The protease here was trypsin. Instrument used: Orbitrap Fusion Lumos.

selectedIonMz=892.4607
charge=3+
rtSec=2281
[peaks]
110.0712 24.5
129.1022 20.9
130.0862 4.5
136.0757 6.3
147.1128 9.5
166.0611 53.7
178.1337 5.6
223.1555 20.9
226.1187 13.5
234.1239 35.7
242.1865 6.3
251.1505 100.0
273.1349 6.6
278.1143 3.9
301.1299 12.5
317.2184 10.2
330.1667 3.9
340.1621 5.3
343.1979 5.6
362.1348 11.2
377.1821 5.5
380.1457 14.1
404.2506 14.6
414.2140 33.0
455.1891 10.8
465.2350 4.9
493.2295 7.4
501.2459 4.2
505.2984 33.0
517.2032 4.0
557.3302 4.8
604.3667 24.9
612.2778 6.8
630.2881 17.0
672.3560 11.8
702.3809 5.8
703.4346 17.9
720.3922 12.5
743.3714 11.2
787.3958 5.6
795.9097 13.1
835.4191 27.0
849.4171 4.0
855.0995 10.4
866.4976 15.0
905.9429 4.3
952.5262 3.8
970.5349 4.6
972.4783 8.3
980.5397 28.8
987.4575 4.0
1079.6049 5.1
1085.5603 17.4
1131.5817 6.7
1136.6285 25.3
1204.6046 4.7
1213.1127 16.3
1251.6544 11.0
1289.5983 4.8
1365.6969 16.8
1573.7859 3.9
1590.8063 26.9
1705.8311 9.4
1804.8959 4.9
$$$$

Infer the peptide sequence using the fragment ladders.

The 3+ precursor ion, m/z 892.4607, has neutral mass 2674.360 Da.

With water plus a proton (19.018) as the starting point, the y ladder from the C-terminus reads:
y1 147.1128: +128.0950 = K
y3 317.2184: +170.1056 = a gap that may be A + V, or G + L/I (this step gives no order)
y4 404.2506: +87.0322 = S
y5 505.2984: +101.0478 = T
y6 604.3667: +99.0683 = V
y7 703.4346: +99.0679 = V
y8 866.4976: +163.0630 = Y
y9 980.5397: +114.0421 = N
y10 1079.6049: +99.0652 = V
y11 1136.6285: +57.0236 = G
y12 1251.6544: +115.0259 = D
y13 1365.6969: +114.0425 = N
y15 1590.8063: +225.1094 = a gap that may be P + Q (this step gives no order)
y16 1705.8311: +115.0248 = D
y17 1804.8959: +99.0648 = V
Gap between the last y ion and the whole peptide (MH+): 870.47 = residues left unassigned

For the b series, read from the N-terminus and start from a proton (1.007):
b2 251.1505: +250.1432 = a gap that may be H + L/I (this step gives no order)
b3 414.2140: +163.0635 = Y
b4 501.2459: +87.0319 = S
b5 630.2881: +129.0422 = E
b6 743.3714: +113.0833 = L/I
b8 970.5349: +227.1635 = a gap that may be K + V (this step gives no order)
b9 1085.5603: +115.0254 = D

Joining the ladders at b 743.3714 and y 1804.8959: 128.11 = K

Putting the steps together: [250.1432]YSELKVD[225.1094]NDGVNYVVTS[170.1056]K. This is not a full sequence. L stands for leucine or isoleucine, which have the same mass.

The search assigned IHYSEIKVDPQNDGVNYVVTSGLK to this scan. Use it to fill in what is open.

250.1432 Da is IH, whose residues add up to 250.143.
225.1094 Da is PQ, whose residues add up to 225.111.
170.1056 Da is GL, whose residues add up to 170.106.
The whole peptide comes to 2674.360 Da, against 2674.360 measured.

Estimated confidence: high, 99%
Marked peaks: immonium H at 110.0712 | y1-H2O at 129.1022 | y1-NH3 at 130.0862 | immonium Y at 136.0757 | y1 at 147.1128 | a2 at 223.1555 | PQ internal at 226.1187 | y2-H2O at 242.1865 | b2 at 251.1505 | HY-CO internal at 273.1349 | NY internal at 278.1143 | HY internal at 301.1299 | y3 at 317.2184 | SEI internal at 330.1667 | PQN internal at 340.1621 | KVD internal at 343.1979 | YSE-H2O internal at 362.1348 | VNY internal at 377.1821 | YSE internal at 380.1457 | y4 at 404.2506 | b3 at 414.2140 | DPQN internal at 455.1891 | YSEI internal at 493.2295 | b4 at 501.2459 | y5 at 505.2984 | HYSE internal at 517.2032 | y6 at 604.3667 | b5-H2O at 612.2778 | b5 at 630.2881 | y7 at 703.4346 | b6 at 743.3714 | y15-NH3++ at 787.3958 | y15++ at 795.9097 | y8 at 866.4976 | b8-H2O at 952.5262 | b8 at 970.5349 | y9 at 980.5397 | y10 at 1079.6049 | b9 at 1085.5603 | y21++ at 1131.5817 | y11 at 1136.6285 | y22-NH3++ at 1204.6046 | y22++ at 1213.1127 | y12 at 1251.6544 | y13 at 1365.6969 | y15-NH3 at 1573.7859 | y15 at 1590.8063 | y16 at 1705.8311 | y17 at 1804.8959